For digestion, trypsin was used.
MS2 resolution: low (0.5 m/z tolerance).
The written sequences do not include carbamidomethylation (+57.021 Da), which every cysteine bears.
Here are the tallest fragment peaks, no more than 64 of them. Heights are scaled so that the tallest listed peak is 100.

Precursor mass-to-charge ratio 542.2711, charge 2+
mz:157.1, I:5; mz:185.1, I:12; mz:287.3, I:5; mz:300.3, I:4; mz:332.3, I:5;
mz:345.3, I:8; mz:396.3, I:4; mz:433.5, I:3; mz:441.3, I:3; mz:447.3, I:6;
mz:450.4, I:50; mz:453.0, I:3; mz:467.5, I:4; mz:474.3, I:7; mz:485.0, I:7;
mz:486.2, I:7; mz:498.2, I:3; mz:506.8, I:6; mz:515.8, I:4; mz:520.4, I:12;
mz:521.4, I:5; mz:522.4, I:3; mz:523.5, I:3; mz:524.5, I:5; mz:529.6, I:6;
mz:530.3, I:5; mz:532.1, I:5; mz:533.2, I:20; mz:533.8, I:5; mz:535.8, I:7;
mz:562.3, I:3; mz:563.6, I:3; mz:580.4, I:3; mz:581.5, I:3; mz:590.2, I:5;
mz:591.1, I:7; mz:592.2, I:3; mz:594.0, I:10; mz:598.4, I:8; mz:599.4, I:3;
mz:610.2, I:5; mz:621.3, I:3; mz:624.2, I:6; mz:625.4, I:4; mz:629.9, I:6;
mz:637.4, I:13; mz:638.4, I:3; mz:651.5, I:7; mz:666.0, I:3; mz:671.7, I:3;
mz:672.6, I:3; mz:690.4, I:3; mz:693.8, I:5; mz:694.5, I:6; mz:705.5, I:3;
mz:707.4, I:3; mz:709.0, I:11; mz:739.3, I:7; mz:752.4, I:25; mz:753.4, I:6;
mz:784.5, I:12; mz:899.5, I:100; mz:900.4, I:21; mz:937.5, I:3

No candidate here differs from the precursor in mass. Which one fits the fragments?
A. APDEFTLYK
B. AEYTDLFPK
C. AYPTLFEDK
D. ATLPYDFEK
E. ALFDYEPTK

E
b and y ions with a match: 4 for A, 4 for B, 7 for C, 2 for D and 13 for E.

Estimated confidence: confident, 99%
Assigned peaks:
  157.1 a2
  185.1 b2
  332.3 b3
  345.3 y3
  447.3 b4
  450.4 y7 2+
  474.3 y4
  533.2 p-H2O 2+
  610.2 b5
  637.4 y5
  638.4 y5 M+1
  739.3 b6
  752.4 y6
  753.4 y6 M+1
  899.5 y7
  900.4 y7 M+1
  937.5 b8